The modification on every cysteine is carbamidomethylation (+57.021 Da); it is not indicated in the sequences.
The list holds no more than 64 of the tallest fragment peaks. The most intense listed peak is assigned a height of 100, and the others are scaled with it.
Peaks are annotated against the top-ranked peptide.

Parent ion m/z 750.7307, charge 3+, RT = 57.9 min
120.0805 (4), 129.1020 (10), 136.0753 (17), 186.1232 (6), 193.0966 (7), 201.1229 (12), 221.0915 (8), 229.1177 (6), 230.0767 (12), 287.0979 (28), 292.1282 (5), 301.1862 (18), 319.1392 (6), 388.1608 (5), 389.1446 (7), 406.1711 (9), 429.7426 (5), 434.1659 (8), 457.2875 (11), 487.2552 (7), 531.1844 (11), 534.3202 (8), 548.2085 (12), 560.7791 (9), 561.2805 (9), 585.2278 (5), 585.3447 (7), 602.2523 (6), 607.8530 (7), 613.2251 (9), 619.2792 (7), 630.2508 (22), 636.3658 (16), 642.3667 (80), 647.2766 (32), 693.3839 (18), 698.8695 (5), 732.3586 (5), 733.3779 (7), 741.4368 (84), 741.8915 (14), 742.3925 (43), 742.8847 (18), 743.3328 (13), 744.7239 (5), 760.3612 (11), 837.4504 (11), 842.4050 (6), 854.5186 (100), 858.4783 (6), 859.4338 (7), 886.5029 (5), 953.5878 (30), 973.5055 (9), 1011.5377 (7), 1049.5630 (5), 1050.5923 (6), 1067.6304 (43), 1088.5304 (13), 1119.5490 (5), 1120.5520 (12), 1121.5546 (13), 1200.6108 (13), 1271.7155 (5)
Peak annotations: 858.48: y8; 429.74: y8^2; 973.51: y9; 487.26: y9^2; 1088.53: y10; 837.45: y15^2; 1011.54: y18^2; 229.12: b2; 886.50: b8; 1049.56: b9; 201.12: a2; 744.72: p-H2O^3; 136.08: imm. Y
Proposed peptide: EVYGKPLVYLDN[Deamidated]GATTQKPR, 90%
Mods: deamidation on N12
Chemical formula: C101H160N26O32
Theoretical neutral mass: 2249.1692 Da
Error: +0.5 ppm
Share of listed intensity explained: 11%
Bond coverage: 7 of 19

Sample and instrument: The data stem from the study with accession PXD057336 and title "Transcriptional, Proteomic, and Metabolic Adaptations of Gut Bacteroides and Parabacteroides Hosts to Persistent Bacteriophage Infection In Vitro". Protease for the digest: trypsin. Run on Orbitrap Exploris 480, fragmented with HCD.